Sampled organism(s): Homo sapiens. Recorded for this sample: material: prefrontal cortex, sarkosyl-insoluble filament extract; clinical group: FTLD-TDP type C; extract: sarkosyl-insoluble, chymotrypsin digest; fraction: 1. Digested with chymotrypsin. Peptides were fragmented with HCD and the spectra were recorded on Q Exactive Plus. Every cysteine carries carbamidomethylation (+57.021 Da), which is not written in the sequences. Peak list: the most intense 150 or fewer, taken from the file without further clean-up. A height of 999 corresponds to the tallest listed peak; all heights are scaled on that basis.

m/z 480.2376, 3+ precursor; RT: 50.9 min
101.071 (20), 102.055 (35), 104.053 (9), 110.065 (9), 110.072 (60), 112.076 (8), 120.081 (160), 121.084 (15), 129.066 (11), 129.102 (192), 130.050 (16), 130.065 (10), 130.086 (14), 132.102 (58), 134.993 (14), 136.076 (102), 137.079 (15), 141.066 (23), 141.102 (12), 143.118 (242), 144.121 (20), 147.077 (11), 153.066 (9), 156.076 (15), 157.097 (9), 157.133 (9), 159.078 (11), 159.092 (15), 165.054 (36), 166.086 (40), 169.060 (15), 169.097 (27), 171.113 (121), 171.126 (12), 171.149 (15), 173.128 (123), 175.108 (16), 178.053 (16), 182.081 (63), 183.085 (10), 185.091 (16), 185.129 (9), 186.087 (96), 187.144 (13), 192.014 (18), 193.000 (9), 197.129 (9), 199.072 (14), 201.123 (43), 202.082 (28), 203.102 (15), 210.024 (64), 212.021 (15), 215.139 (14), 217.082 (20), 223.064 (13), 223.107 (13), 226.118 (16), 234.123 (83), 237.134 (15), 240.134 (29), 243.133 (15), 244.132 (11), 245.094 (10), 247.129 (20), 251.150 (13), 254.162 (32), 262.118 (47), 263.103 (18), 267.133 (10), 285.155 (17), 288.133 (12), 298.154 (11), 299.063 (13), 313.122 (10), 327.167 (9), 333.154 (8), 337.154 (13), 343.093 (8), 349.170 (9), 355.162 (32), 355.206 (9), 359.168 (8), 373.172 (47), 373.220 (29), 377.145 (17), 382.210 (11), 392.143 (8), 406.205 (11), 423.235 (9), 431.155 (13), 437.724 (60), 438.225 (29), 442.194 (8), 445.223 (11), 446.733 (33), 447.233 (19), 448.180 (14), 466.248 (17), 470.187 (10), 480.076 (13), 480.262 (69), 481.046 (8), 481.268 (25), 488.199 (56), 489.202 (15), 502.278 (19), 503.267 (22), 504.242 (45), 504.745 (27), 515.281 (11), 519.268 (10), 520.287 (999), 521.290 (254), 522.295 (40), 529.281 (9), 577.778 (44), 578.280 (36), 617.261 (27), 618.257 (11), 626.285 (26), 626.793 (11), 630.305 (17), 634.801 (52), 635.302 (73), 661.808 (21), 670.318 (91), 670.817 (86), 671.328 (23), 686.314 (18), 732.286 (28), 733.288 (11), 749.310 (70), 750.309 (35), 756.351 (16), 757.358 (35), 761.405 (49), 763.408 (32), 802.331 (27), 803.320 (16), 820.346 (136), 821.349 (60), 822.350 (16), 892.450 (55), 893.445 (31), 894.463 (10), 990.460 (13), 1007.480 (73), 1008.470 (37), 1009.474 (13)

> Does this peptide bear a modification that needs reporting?
No reportable modification.

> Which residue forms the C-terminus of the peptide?
That is phenylalanine (F).

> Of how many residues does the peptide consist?
Its length is 12 residues.

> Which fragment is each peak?
102.055 = Imm-E; 120.081 = Imm-F; 121.084 = Imm-F M+1; 143.118 = a2; 144.121 = a2 M+1; 166.086 = y1; 171.113 = b2; 186.087 = AN internal; 234.123 = NF-CO internal; 254.162 = PR internal; 262.118 = NF internal; 263.103 = FD internal; 267.133 = y2; 285.155 = b3; 333.154 = ANF internal; 355.162 = DEK-H2O internal; 355.206 = PRT internal; 373.172 = DEK internal; 377.145 = NFD internal; 382.210 = y6(2+); 392.143 = FDE internal; 406.205 = y3-NH3; 423.235 = y3; 437.724 = y7-H2O(2+); 438.225 = y7-H2O(2+) M+1; 446.733 = y7(2+); 447.233 = y7(2+) M+1; 448.180 = ANFD internal; 488.199 = DEKD internal; 489.202 = DEKD internal M+1; 502.278 = y4-H2O; 503.267 = y4-NH3; 504.242 = y8(2+); 504.745 = y8(2+) M+1; 520.287 = y4; 521.290 = y4 M+1; 522.295 = y4 M+2; 577.778 = y9(2+); 578.280 = y9(2+) M+1; 626.285 = y10-NH3(2+); 626.793 = y10-NH3(2+) M+1; 634.801 = y10(2+); 635.302 = y10(2+) M+1; 661.808 = y11-NH3(2+); 670.318 = y11(2+); 670.817 = y11(2+) M+1; 763.408 = y6; 892.450 = y7; 893.445 = y7 M+1; 990.460 = y8-NH3; 1007.480 = y8

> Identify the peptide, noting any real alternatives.
VANFDEKDPRTF
Est. probability: 0.99

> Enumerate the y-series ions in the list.
y1, y2, y3, y4, y6, y7, y8, y9, y10 and y11.

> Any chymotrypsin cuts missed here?
missed=1; after F4.

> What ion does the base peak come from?
m/z 520.287: y4, the last 4 residues (PRTF), charge 1+.

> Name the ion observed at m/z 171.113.
The peak at m/z 171.113 is assigned to b2, which represents the first 2 residues (VA), charge 1+.